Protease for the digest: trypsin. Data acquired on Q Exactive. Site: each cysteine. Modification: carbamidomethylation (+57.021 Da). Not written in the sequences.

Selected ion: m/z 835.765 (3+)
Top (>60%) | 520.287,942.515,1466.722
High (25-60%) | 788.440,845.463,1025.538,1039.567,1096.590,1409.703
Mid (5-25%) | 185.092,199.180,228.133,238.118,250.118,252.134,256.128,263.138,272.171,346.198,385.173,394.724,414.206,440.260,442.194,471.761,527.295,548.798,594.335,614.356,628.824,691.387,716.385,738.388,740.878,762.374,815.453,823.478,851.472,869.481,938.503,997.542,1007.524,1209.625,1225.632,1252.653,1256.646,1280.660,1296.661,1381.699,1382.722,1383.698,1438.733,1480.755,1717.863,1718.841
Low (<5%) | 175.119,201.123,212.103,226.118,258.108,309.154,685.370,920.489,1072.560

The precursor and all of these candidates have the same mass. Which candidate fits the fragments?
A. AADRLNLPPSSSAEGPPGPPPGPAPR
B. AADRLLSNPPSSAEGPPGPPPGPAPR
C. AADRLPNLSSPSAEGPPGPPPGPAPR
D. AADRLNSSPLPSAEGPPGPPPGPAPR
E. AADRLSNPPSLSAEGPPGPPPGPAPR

Choose C, AADRLPNLSSPSAEGPPGPPPGPAPR. The counts of b and y ions that match are 27 for A, 27 for B, 32 for C, 29 for D and 26 for E.

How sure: high
Labelled peaks: 175.119 y1; 185.092 internal SP; 201.123 internal LS; 212.103 internal PN; 226.118 internal GPA; 228.133 internal NL; 238.118 internal PSA-H2O; 252.134 internal GPP; 256.128 internal PSA; 258.108 b3; 272.171 y2; 309.154 internal GPPG; 346.198 y7(2+); 385.173 internal PSAE; 394.724 y8(2+); 414.206 b4; 440.260 y4; 442.194 internal PSAEG; 471.761 y10(2+); 520.287 y11(2+); 527.295 b5; 548.798 y12(2+); 594.335 y6; 691.387 y7; 738.388 b7; 740.878 y16(2+); 788.440 y8; 823.478 a8; 845.463 y9; 851.472 b8; 920.489 b9-H2O; 938.503 b9; 942.515 y10; 997.542 a10; 1007.524 b10-H2O; 1025.538 b10; 1039.567 y11; 1096.590 y12; 1209.625 b12; 1225.632 y13; 1280.660 b13; 1296.661 y14; 1381.699 a14; 1383.698 y15; 1409.703 b14; 1438.733 a15; 1466.722 b15; 1480.755 y16; 1717.863 b18